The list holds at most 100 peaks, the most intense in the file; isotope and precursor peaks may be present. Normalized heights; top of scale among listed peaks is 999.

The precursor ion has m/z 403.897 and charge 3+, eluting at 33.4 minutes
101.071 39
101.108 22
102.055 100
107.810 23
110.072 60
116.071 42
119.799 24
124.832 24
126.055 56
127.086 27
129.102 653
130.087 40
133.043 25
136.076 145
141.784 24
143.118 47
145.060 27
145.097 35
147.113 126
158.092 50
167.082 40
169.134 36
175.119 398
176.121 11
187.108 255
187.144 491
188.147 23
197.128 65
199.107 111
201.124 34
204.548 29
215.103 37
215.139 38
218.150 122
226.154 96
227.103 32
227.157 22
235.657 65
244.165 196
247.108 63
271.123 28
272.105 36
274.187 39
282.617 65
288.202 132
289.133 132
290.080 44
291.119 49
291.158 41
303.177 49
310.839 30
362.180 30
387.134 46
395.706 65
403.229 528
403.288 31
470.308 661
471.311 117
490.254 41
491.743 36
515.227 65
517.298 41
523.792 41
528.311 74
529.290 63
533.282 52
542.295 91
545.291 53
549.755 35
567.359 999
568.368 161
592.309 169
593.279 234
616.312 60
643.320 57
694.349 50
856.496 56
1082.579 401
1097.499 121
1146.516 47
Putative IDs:
- KPEC(+57.02)KPPVVR (prob. 99%)
Modified residues: carbamidomethylation on C4
Theoretical neutral mass: 1208.6700 Da
Residues whose order the peaks leave open: K1-P2, E3-C4, P7-V8
Ion assignments: {"101.108": "a1+", "102.055": "imm E", "133.043": "imm C(cam)", "158.092": "y1-NH3+", "175.119": "y1+", "176.121": "y1+ M+1", "226.154": "b2+", "227.157": "b2+ M+1", "235.657": "y4++", "274.187": "y2+", "362.180": "b6-NH3++", "387.134": "int PEC(+57.02)", "470.308": "y4+", "471.311": "y4+ M+1", "515.227": "b4+", "567.359": "y5+", "568.368": "y5+ M+1", "643.320": "b5+"}

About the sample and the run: The sample under study is from Drosophila melanogaster. Experimental condition: strain: w1118; material: sperm from seminal vesicles; time: 7 days old; medium: cornmeal medium. Proteins were cut into peptides with trypsin. Instrument for these spectra: Q Exactive.